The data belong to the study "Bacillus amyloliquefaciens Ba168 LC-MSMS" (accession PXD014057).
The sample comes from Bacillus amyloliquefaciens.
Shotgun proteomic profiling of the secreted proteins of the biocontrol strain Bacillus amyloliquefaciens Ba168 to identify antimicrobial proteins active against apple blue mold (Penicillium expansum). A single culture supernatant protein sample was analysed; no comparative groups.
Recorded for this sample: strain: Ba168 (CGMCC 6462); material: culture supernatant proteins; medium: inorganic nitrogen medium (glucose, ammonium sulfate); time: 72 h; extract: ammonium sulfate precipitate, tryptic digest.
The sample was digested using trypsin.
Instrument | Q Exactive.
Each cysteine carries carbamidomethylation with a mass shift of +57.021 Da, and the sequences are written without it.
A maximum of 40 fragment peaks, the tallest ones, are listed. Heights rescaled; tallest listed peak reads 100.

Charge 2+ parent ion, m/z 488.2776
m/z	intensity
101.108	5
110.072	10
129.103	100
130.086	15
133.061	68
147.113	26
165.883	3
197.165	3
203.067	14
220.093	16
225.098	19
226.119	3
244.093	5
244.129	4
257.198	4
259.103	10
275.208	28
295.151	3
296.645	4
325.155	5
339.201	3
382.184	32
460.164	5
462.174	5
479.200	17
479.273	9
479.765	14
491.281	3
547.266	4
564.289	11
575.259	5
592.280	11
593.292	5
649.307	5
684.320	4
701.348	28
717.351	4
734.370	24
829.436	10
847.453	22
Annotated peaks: 101.108: a1, 129.103: y1-18, 130.086: y1-17, 147.113: y1, 479.273: precursor-18(2+), 479.765: precursor-17(2+), 491.281: y4, 717.351: y6-17, 734.370: y6, 829.436: b7, 847.453: y7
Candidates, best first:
  KLENKESK, probability 65%
  LENKESKK, probability 30%
The fragments do not clearly separate these candidates.
Neutral mass: 974.541 Da